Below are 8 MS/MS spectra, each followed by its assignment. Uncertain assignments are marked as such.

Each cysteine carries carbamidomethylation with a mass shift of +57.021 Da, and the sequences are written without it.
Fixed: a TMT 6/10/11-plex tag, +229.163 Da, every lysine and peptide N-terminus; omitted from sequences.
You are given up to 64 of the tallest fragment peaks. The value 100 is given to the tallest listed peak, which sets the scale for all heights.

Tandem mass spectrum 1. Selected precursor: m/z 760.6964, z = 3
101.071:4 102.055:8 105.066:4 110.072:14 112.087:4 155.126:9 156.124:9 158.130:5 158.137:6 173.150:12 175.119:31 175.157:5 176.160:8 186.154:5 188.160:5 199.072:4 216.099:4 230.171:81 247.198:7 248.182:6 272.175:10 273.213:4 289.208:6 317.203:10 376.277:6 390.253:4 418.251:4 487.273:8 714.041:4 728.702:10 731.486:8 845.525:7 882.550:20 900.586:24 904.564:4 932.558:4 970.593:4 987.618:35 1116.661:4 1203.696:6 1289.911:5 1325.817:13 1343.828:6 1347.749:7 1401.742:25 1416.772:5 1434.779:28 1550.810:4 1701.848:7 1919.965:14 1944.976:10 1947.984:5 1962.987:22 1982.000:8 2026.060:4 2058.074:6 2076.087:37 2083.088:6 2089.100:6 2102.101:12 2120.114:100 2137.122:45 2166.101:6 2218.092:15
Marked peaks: no ion series assigned
Potential peptides: unidentified

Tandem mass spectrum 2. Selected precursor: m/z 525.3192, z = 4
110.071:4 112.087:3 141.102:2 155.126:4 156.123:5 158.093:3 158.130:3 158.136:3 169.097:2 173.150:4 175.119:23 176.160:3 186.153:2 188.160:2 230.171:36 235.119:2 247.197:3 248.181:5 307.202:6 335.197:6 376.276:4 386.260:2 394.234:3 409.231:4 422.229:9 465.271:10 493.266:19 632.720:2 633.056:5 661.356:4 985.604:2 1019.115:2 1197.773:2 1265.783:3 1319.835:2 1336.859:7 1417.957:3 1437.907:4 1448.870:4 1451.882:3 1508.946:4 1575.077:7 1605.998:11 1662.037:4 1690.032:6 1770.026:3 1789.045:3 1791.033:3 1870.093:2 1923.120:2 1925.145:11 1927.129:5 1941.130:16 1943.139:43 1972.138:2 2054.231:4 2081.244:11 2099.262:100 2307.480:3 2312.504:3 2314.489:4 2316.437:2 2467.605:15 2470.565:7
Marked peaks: no ion series assigned
Potential peptides: not identified

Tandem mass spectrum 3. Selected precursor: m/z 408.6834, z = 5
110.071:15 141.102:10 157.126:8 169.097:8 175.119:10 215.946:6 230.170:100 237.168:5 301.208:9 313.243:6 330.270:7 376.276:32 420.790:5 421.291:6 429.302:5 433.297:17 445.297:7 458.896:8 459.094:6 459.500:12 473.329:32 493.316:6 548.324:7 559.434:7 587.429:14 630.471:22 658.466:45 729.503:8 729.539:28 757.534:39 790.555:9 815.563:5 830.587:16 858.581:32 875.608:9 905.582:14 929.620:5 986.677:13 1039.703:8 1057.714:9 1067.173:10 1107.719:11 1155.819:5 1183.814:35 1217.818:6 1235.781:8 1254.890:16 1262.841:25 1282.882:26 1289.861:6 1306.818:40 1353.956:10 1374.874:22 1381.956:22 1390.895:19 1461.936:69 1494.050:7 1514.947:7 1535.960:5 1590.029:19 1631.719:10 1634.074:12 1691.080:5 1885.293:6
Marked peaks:
y1 +K: 376.276
y2 +P: 473.329
y2^2+: 237.168
y3 +K: 830.587
b1 +K: 587.429
a1: 559.434
imm(H): 110.071
intact tag: 230.170
Potential peptides:
1) KKHQKPK (0.50)

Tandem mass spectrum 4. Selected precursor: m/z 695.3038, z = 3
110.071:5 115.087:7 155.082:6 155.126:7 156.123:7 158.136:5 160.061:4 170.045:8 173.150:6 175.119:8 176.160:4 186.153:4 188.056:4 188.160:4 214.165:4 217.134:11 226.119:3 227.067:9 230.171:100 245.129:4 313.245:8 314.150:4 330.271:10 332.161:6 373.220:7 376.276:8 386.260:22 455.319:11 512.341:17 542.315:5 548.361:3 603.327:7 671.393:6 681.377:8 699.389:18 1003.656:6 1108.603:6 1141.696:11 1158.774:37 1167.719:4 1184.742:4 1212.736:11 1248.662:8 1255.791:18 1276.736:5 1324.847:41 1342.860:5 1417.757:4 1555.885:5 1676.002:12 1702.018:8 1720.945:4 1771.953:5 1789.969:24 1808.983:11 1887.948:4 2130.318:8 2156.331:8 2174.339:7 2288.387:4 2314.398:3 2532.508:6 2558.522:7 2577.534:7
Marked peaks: no ion series assigned
Potential peptides: unidentified

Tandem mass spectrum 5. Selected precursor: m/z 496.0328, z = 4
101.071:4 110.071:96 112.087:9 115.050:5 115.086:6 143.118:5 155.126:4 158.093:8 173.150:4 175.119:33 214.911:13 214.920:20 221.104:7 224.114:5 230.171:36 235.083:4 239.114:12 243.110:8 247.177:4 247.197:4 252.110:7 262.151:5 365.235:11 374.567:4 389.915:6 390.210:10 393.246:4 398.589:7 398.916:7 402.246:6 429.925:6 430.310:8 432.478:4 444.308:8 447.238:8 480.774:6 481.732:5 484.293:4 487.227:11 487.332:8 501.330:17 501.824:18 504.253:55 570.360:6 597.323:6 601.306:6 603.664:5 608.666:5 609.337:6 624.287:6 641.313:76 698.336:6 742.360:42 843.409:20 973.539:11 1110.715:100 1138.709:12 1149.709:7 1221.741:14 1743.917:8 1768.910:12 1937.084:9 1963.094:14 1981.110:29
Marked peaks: no ion series assigned
Potential peptides: unknown

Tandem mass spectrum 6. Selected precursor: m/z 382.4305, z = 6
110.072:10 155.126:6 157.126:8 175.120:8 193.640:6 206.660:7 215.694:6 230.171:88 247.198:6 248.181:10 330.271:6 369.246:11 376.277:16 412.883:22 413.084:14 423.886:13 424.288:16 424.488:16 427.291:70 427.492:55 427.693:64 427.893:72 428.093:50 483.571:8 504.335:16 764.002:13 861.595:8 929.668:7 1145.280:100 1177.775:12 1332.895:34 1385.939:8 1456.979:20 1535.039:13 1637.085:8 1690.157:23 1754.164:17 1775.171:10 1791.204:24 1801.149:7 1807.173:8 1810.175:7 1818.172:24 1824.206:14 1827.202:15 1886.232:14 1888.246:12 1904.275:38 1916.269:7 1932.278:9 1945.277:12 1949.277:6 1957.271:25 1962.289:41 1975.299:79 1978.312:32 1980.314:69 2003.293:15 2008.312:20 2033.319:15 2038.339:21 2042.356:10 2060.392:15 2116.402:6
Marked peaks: no ion series assigned
Potential peptides: not identified

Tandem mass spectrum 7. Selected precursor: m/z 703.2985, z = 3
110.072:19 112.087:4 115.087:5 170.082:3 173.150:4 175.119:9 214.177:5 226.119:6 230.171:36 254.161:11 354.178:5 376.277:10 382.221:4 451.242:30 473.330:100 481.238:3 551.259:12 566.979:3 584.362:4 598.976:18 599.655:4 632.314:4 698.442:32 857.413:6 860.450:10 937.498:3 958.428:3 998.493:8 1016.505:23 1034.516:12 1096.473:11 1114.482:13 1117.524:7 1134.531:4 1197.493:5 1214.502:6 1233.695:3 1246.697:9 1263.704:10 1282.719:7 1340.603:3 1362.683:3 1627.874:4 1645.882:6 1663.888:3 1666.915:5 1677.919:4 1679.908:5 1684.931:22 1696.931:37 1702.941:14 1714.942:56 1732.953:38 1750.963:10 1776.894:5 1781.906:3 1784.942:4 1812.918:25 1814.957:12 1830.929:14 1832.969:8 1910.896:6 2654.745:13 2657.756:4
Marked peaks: no ion series assigned
Potential peptides: no peptide assigned

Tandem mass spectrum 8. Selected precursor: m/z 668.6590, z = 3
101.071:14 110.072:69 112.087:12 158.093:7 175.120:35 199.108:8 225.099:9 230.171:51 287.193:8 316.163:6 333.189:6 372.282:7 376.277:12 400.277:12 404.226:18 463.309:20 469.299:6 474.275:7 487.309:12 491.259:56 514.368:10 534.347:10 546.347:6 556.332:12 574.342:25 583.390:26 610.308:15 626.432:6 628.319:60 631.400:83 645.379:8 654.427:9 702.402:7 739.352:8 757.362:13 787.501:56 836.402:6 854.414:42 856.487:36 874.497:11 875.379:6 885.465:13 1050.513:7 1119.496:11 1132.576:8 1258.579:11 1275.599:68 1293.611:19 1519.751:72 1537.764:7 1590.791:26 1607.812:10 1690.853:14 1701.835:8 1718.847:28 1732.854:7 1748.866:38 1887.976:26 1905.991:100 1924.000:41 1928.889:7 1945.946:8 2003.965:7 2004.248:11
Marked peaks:
y1 +R: 175.120
y3 +TG: 333.189
y9: 1119.496
b3 +KS[Phospho]M: 885.465
b6 +EED: 1258.579
b9^2+ +ERQ: 836.402
y1-NH3: 158.093
y3-NH3: 316.163
b3-H3PO4: 787.501
prec: 2003.965
imm(Q): 101.071
imm(R-NH3): 112.087
intact tag: 230.171
Potential peptides:
1) KS[Phospho]MEEDERQTGR (0.35)

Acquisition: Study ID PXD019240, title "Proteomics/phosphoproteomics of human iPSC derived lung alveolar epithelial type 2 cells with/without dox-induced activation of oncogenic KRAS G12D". The sample was prepared from Homo sapiens. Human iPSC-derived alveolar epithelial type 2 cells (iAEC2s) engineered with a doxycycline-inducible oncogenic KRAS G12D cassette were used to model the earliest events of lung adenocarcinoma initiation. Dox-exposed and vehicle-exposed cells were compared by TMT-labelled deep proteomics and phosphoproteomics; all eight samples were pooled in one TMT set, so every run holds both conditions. Cleavage enzyme: trypsin. The instrument was Q Exactive HF-X. Processing: isotope clusters collapsed and converted to charge 1; other peaks left as measured.